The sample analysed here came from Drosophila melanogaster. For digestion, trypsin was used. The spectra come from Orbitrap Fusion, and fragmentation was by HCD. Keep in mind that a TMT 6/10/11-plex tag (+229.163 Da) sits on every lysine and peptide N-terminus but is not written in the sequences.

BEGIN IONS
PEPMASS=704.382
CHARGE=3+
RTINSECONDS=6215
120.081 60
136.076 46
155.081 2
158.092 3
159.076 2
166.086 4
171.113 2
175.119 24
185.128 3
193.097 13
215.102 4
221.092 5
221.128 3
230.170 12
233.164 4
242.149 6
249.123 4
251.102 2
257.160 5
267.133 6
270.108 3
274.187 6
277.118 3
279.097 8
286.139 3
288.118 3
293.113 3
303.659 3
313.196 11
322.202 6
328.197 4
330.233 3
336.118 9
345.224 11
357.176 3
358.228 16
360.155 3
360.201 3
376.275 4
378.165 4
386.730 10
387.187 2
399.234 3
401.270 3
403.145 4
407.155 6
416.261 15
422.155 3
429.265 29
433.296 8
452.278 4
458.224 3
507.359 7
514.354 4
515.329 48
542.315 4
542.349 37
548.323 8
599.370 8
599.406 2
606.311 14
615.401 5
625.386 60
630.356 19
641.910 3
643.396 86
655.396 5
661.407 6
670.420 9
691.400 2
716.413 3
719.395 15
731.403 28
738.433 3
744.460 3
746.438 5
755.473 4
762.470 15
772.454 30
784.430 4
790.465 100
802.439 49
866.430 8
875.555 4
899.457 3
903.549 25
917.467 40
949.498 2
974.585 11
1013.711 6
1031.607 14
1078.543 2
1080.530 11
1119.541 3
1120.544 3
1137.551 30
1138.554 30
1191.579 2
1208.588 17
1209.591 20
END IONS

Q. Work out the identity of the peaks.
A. [(175.119, "y1"), (274.187, "y2"), (345.224, "y3"), (416.261, "y4"), (515.329, "y5"), (630.356, "y6"), (731.403, "y7"), (802.439, "y8"), (917.467, "y9"), (1080.530, "y10"), (1137.551, "y11"), (1208.588, "y12"), (358.228, "b1"), (429.265, "b2"), (542.349, "b3"), (643.396, "b4"), (790.465, "b5"), (903.549, "b6"), (974.585, "b7"), (1031.607, "b8"), (158.092, "y1-NH3"), (257.160, "y2-NH3"), (328.197, "y3-NH3"), (399.234, "y4-NH3"), (784.430, "y8-H2O"), (899.457, "y9-H2O"), (1119.541, "y11-H2O"), (625.386, "b4-H2O"), (772.454, "b5-H2O"), (330.233, "a1"), (401.270, "a2"), (514.354, "a3"), (615.401, "a4"), (762.470, "a5"), (875.555, "a6"), (171.113, "int. VA"), (185.128, "int. AL"), (193.097, "int. GY-CO"), (215.102, "int. DV"), (221.092, "int. GY"), (221.128, "int. TF-CO"), (242.149, "int. IAG"), (249.123, "int. TF"), (251.102, "int. YD-CO"), (270.108, "int. DAT-H2O"), (279.097, "int. YD"), (286.139, "int. DVA"), (288.118, "int. DAT"), (336.118, "int. GYD"), (357.176, "int. DVAA"), (387.187, "int. ATDV"), (403.145, "int. DATD"), (407.155, "int. AGYD"), (120.081, "imm. F"), (136.076, "imm. Y"), (230.170, "whole tag"), (1120.544, "y11-H2O isotope"), (1138.554, "y11 isotope"), (1209.591, "y12 isotope")]

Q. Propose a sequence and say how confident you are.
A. QALTFIAGYDATDVAAVR (prob. 0.99)

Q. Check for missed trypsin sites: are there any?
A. None were missed.